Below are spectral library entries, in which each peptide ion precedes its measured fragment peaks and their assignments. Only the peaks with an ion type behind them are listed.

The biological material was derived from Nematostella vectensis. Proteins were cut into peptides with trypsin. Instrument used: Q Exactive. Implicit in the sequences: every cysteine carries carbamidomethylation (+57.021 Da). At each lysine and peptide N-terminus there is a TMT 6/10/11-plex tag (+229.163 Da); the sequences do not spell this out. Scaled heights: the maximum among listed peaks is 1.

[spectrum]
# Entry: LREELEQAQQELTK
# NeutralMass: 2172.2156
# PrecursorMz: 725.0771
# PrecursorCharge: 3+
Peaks
• 101.071 | 0.44 imm(Q)
• 102.055 | 0.11 imm(E)
• 230.169 | 0.58 tag ion
• 376.274 | 0.66 y1
• 379.222 | 0.15 b4^2
• 415.251 | 0.14 y5-H2O^2
• 435.763 | 0.11 b5^2
• 477.321 | 1.00 y2
• 590.404 | 0.59 y3
• 701.437 | 0.09 y4-H2O
• 719.069 | 0.07 parent-H2O^3
• 740.409 | 0.11 b4-NH3
• 757.438 | 0.07 b4
• 783.898 | 0.13 b11-NH3^2
• 829.490 | 0.09 y5-H2O
• 830.477 | 0.20 y5-NH3
• 847.502 | 0.38 y5
• 848.953 | 0.08 b12^2
• 853.493 | 0.09 b5-NH3
• 975.568 | 0.12 y6
• 982.529 | 0.08 b6-NH3
• 999.558 | 0.61 b6
• 1046.594 | 0.08 y7
• 1099.626 | 0.19 a7
• 1110.589 | 0.08 b7-NH3
• 1127.621 | 0.93 b7
• 1170.666 | 0.21 a8
• 1181.630 | 0.07 b8-NH3
• 1198.656 | 0.72 b8
• 1298.721 | 0.32 a9
• 1326.714 | 0.92 b9
• 1426.772 | 0.15 a10
• 1454.768 | 0.36 b10
• 1583.820 | 0.31 b11
Conf.: near certain